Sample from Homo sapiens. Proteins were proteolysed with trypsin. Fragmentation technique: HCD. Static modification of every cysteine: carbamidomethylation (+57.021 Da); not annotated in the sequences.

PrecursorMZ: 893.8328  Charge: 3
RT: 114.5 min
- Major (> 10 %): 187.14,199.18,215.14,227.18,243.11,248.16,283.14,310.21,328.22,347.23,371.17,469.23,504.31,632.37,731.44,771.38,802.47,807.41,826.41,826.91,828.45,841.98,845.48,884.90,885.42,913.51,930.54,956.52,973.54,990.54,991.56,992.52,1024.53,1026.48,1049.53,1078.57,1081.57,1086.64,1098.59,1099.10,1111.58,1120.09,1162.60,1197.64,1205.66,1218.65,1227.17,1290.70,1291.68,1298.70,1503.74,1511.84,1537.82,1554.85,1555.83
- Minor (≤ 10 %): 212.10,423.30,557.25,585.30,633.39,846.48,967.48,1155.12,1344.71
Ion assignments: y2 +TK = 248.16, y3 +V = 347.23, y5 +Q[Deamidated]R = 632.37, y6 +V = 731.44, y7 +N = 845.48, y8 +Q = 973.54, y11 +EEL = 1344.71, y13 +PI = 1554.85, y14^2+ +K = 841.98, y18^2+ = 1120.09, y20^2+ +TI = 1227.17, b2 +LI = 227.18, b3 +T = 328.22, y8-NH3 = 956.52, y13-NH3 = 1537.82, y16-NH3^2+ = 990.54, y18-NH3^2+ = 1111.58, y20-NH3^2+ = 1218.65, b3-H2O = 310.21, b4-H2O = 423.30, b10-NH3 = 1205.66, a2 = 199.18, int. IT-CO = 187.14, int. IT = 215.14, int. NQ = 243.11, int. NQQ = 371.17, int. PIEE = 469.23, int. NQQW = 557.25
Match: LITINQQWKPIEELQNVQ[Deamidated]RVTK, probability 90%; else LITINQQWKPIEELQNVQR[Deamidated]VTK, probability 5%
PTMs: deamidation on Q18
Theoretical neutral mass: 2678.4756 Da
Precursor mass error: +0.4 ppm
Backbone bonds with an ion: 12 of 21
Protein: Normal mucosa of esophagus-specific gene 1 protein (NMES1, Q9C002)
Protein positions: 62-83
Taxon: Homo sapiens
Neutral mass: 2678.477 Da